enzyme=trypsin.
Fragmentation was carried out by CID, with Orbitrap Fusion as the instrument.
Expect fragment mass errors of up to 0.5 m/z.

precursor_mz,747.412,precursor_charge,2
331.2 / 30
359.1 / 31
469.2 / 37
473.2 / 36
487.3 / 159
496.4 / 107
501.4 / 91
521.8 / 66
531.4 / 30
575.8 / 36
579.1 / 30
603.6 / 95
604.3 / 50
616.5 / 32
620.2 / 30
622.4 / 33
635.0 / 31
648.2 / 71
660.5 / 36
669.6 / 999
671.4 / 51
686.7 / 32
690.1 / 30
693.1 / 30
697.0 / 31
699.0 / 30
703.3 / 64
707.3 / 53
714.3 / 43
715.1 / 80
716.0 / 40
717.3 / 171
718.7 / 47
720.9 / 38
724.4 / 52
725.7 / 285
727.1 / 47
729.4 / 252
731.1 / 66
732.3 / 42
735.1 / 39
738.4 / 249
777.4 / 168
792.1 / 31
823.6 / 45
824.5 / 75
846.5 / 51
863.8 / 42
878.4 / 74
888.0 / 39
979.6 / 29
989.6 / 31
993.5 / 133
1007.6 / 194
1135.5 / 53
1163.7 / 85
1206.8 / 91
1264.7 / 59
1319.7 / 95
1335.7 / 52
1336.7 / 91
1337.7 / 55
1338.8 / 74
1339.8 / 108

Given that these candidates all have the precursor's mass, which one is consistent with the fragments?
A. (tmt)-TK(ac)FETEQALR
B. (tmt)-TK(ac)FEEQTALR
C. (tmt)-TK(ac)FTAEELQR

(tmt)-TK(ac)FETEQALR, candidate A.

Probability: 99%
Assigned peaks: {"parent-H2O 2+": 738.4, "b6": 1007.6, "y6": 717.3, "b4": 777.4, "y4": 487.3, "y8": 993.5, "b9": 1319.7, "b8": 1206.8, "b2": 501.4, "y9": 1163.7, "b5": 878.4, "b7": 1135.5, "y7": 846.5, "a2": 473.2, "y5": 616.5, "b6-H2O": 989.6, "b1": 331.2}